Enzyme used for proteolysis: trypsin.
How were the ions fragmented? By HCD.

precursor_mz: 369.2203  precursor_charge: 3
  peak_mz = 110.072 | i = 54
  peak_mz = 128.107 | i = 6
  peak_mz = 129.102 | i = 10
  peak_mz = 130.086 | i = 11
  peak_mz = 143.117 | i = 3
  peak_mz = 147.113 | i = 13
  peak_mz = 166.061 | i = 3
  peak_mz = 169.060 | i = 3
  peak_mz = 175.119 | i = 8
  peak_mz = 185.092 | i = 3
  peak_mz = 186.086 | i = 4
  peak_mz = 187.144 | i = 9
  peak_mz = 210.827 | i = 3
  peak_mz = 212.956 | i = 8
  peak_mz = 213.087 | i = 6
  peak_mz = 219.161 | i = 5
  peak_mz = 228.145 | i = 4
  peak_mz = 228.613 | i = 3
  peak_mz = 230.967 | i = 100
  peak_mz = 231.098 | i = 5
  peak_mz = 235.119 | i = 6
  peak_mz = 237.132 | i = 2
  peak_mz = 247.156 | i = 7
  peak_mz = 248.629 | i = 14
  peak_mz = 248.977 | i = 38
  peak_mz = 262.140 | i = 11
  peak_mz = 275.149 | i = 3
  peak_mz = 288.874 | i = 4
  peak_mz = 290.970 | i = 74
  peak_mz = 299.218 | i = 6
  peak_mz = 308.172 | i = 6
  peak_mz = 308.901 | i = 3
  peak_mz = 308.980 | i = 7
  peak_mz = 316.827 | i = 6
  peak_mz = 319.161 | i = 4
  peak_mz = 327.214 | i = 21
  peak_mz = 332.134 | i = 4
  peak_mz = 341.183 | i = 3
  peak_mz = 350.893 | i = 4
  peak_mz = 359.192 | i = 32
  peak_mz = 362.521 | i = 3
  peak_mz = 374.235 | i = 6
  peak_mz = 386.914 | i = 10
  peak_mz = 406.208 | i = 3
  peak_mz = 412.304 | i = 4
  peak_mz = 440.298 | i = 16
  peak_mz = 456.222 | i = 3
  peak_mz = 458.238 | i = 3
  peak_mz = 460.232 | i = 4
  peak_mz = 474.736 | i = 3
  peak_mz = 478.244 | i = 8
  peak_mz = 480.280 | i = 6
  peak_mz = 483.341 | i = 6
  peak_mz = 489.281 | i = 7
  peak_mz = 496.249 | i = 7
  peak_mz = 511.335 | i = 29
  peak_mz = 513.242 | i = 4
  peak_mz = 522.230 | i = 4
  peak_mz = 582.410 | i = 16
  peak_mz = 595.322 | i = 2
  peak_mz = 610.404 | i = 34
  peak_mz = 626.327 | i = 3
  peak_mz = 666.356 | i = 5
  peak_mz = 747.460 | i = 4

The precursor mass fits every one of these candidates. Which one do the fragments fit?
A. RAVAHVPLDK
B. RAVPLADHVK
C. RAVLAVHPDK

Candidate C.

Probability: 99%
Peak assignments:
m/z 110.07: Imm-H
m/z 129.10: y_1-H2O
m/z 130.09: y_1-NH3
m/z 147.11: y_1
m/z 185.09: internal PD-CO
m/z 213.09: internal PD
m/z 228.15: b_2
m/z 235.12: internal HP
m/z 248.63: y_4(2+)
m/z 262.14: y_2
m/z 299.22: a_3
m/z 308.17: internal AVH
m/z 327.21: b_3
m/z 341.18: y_3-H2O
m/z 359.19: y_3
m/z 374.24: b_7(2+)
m/z 412.30: a_4
m/z 440.30: b_4
m/z 478.24: y_4-H2O
m/z 480.28: b_9(2+)
m/z 483.34: a_5
m/z 496.25: y_4
m/z 511.34: b_5
m/z 582.41: a_6
m/z 595.32: y_5
m/z 610.40: b_6
m/z 666.36: y_6
m/z 747.46: b_7